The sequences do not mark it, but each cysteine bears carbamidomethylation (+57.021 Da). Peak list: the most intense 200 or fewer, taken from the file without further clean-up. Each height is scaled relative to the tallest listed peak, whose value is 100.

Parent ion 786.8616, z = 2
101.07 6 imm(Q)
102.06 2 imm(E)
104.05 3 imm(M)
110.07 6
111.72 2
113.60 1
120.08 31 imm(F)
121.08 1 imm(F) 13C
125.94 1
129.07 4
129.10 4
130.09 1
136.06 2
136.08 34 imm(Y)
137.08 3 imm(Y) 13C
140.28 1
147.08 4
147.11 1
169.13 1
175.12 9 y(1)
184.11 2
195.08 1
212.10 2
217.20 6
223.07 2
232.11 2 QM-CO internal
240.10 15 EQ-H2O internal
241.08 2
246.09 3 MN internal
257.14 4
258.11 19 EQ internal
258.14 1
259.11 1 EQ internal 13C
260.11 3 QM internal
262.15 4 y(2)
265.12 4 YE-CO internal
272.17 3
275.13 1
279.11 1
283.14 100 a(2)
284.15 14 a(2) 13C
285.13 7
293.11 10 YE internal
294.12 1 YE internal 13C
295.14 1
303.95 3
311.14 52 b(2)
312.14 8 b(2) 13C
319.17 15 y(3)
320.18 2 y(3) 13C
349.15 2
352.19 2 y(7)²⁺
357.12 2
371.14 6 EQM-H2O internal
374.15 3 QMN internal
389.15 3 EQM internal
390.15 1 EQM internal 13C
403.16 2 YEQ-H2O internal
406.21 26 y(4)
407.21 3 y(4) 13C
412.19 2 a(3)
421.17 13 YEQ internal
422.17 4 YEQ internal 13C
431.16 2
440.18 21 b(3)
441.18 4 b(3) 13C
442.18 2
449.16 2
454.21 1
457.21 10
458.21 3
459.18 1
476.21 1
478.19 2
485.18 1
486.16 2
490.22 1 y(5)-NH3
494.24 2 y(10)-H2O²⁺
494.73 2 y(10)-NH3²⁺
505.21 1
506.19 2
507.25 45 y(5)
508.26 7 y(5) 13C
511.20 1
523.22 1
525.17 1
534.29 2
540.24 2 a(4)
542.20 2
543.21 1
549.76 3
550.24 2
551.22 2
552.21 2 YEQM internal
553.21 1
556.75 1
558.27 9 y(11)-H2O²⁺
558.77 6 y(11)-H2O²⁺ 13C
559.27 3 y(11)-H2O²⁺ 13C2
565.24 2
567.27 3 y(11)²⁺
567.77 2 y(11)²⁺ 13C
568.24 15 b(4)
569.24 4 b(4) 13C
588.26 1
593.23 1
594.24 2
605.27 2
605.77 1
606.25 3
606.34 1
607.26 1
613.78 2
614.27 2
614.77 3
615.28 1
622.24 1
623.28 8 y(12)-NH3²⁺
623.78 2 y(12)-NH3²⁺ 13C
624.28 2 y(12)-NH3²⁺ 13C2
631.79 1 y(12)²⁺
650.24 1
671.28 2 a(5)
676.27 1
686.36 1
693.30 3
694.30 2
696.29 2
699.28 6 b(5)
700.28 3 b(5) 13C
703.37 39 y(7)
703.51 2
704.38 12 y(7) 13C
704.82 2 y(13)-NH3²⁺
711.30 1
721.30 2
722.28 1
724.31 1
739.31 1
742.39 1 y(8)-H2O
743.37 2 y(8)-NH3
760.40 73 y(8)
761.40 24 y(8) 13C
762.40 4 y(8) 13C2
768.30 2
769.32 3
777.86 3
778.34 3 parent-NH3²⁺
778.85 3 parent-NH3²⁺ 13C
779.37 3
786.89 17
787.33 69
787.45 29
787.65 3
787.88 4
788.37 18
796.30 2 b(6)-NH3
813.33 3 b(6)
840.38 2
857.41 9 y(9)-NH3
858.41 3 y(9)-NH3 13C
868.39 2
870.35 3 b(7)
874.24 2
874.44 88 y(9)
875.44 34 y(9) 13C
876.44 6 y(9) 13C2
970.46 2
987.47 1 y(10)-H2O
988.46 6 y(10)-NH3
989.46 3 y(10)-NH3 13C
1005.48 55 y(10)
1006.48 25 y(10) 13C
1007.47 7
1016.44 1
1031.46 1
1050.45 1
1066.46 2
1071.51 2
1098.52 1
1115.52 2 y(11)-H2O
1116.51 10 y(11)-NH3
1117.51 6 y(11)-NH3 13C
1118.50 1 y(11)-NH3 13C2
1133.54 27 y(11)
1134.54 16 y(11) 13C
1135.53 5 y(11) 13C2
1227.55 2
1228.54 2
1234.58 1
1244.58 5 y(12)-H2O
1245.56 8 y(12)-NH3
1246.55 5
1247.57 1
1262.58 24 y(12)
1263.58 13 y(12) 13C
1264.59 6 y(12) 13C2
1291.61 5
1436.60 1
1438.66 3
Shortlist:
* FYEQMNGPVTSGSR [99%]
Modifications: none
Theoretical neutral mass: 1571.7038 Da
Mass error: +3.1 ppm
Matched intensity: 75%
Bond coverage: 11 of 13
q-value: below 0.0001
Neutral mass: 1571.709 Da
Residues whose order the peaks leave open: F1-Y2, P8-V9

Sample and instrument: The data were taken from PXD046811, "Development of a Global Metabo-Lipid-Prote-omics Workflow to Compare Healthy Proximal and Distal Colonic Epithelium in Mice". Sample from Mus musculus. The peptides result from digestion with trypsin. The instrument in this experiment was Q Exactive HF-X; ions were fragmented by HCD.